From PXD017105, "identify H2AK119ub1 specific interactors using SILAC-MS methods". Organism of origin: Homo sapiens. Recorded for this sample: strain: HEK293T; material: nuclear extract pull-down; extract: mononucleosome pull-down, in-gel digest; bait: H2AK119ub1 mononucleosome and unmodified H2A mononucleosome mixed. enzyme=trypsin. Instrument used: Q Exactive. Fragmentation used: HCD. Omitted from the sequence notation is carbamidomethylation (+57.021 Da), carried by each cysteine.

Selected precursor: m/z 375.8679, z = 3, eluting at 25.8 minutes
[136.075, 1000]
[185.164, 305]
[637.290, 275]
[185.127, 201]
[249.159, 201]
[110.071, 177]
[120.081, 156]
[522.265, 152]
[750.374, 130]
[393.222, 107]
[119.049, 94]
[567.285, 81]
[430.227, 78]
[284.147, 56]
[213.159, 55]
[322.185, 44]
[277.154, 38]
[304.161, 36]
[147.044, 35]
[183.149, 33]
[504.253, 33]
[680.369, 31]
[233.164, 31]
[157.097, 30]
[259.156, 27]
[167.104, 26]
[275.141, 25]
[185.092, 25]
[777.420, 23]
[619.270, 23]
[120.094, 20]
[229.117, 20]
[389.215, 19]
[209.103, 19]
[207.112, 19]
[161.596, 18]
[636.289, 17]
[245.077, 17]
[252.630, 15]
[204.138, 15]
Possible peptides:
  YLVIDEAHR[Label:13C(6)15N(4)] (prob. 99%)
Modifications: a heavy SILAC label on R9
Theoretical neutral mass: 1124.5854 Da
Mass error: -3.1 ppm
Backbone bonds with an ion: 7 of 8
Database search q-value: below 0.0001
Observed mass: 1124.582 Da
Residues the ladder does not order: Y1-L2
Identified fragments:
m/z 110.071: imm. H
m/z 136.075: imm. Y
m/z 161.596: y2 2+
m/z 185.127: y1
m/z 185.164: internal LV-CO
m/z 209.103: internal AH
m/z 213.159: internal LV
m/z 229.117: internal ID
m/z 245.077: internal DE
m/z 249.159: a2
m/z 252.630: y4-H2O 2+
m/z 277.154: b2
m/z 322.185: y2
m/z 393.222: y3
m/z 504.253: y4-H2O
m/z 522.265: y4
m/z 637.290: y5
m/z 750.374: y6